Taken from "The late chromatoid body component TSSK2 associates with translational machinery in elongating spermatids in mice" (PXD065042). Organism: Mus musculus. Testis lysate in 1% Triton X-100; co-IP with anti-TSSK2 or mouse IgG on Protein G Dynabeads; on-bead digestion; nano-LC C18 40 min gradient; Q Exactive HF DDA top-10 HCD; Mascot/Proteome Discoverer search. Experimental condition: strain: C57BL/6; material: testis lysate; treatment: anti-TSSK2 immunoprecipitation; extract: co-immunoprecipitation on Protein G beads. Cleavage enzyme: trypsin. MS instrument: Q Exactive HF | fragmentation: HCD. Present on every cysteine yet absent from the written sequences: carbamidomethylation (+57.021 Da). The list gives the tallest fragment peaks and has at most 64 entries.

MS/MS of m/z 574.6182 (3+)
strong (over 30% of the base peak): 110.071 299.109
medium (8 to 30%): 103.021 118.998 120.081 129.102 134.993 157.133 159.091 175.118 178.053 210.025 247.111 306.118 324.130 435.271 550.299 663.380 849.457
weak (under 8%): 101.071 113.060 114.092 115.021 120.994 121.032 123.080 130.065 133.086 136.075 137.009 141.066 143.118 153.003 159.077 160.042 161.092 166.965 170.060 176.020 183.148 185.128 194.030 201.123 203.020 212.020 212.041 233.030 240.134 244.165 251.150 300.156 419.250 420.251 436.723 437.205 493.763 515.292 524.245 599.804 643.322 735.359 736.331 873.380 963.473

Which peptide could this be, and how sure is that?
GEHLSPDHWLDLFR
Confidence: 0.99

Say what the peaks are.
110.071 (imm. H), 120.081 (imm. F), 159.077 (a2), 159.091 (imm. W), 175.118 (y1), 306.118 (b3-18), 324.130 (b3), 435.271 (y3), 493.763 (y7^2+), 524.245 (b5), 550.299 (y4), 599.804 (y9^2+), 643.322 (y10^2+), 663.380 (y5), 736.331 (b7), 849.457 (y6), 873.380 (b8)

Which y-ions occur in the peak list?
y1, y3, y4, y5, y6, y7, y9 and y10.

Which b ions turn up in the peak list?
b3, b5, b7 and b8.